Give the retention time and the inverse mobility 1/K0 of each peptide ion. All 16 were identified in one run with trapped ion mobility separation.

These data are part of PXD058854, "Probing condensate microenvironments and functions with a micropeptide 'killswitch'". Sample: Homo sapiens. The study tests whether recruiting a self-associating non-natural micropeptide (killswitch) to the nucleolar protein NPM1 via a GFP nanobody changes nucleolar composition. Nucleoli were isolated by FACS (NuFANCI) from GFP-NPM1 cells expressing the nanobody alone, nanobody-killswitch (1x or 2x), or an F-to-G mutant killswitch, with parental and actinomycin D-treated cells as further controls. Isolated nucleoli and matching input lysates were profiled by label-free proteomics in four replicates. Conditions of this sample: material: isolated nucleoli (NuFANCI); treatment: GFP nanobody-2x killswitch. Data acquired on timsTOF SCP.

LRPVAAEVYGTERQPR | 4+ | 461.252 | 21.4 min | 0.789
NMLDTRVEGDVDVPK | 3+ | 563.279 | 31.2 min | 0.870
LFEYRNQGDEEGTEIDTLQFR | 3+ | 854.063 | 40.4 min | 0.956
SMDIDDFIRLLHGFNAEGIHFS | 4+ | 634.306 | 62.6 min | 0.887
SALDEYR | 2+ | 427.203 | 17.4 min | 0.775
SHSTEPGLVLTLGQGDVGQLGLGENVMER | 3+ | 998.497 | 50.4 min | 1.074
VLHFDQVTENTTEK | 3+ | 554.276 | 26.1 min | 0.798
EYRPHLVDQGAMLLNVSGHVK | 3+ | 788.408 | 37.8 min | 1.057
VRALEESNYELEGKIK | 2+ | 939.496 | 26.2 min | 1.135
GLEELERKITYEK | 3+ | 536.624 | 32.3 min | 0.753
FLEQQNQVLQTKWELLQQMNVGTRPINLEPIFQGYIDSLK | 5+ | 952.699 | 62.1 min | 1.124
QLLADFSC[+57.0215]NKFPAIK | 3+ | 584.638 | 42.6 min | 0.846
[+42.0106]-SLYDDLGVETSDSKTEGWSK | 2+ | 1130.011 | 41.9 min | 1.243
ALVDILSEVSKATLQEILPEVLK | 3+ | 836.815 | 64.7 min | 1.063
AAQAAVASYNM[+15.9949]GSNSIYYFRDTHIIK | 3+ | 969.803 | 41.3 min | 1.095
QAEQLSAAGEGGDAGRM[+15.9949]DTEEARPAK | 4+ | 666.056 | 15.2 min | 0.890